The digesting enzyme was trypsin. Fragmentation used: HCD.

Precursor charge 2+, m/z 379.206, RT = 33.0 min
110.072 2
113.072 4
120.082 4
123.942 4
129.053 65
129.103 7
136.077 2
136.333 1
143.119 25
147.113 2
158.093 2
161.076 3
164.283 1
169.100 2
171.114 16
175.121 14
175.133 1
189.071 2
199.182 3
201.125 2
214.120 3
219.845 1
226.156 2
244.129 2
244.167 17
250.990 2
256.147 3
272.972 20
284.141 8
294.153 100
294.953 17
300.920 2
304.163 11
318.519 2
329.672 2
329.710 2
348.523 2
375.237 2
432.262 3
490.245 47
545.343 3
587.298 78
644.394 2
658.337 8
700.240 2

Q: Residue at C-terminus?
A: Residue: arginine (R).

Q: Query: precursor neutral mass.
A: First m/z − 1.00728, then × 2: 756.397 Da.

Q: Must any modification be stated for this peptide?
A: No, nothing to report.

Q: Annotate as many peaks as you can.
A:
a(2)	143.119
y(1)-NH3	158.093
internal AP	169.100
b(2)	171.114
y(1)	175.121
internal PW-CO	256.147
internal PW	284.141
y(4)++	294.153
y(2)	304.163
y(5)++	329.672
y(3)	490.245
y(4)	587.298
y(5)	658.337

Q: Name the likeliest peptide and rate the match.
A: VAPWER
Confidence: 99%

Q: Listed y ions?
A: y1, y2, y3, y4 and y5.

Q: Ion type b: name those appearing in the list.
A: b2.